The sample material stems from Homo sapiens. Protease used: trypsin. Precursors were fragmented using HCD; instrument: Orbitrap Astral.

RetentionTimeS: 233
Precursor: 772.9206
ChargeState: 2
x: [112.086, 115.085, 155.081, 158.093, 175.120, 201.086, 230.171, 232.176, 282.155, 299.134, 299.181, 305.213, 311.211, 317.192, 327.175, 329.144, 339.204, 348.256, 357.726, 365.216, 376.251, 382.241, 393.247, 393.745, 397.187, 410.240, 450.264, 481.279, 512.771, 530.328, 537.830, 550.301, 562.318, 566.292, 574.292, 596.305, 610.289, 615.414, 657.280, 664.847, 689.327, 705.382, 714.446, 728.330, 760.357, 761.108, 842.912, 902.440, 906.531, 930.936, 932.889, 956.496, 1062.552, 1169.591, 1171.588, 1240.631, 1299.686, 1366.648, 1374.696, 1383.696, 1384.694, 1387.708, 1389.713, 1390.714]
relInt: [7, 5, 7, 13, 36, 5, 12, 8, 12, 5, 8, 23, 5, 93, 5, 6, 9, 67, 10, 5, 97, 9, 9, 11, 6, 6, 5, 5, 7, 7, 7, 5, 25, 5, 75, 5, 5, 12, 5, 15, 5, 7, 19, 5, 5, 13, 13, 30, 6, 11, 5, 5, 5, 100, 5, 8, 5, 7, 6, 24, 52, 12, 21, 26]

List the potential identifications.
[TMTpro]-APGLAAADAADAAR
Match probability: 0.99

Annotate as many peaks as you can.
m/z 1169.591: y13
m/z 376.251: b1
m/z 317.192: y3
m/z 574.292: y6
m/z 348.256: a1
m/z 175.120: y1
m/z 902.440: y10
m/z 305.213: whole tag
m/z 714.446: b5
m/z 158.093: y1-NH3
m/z 339.204: internal-PGLA
m/z 299.181: y3-H2O
m/z 530.328: b3
m/z 155.081: internal-PG
m/z 112.086: imm(R-NH3)
m/z 410.240: internal-PGLAA
m/z 329.144: internal-AAAD
m/z 481.279: internal-PGLAAA
m/z 689.327: y7
m/z 1299.686: b12
m/z 760.357: y8

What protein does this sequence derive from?
Membrane-associated guanylate kinase, WW and PDZ domain-containing protein 2 (MAGI2, Q86UL8), residues 1349 to 1362.

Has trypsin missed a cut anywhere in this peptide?
No site was missed.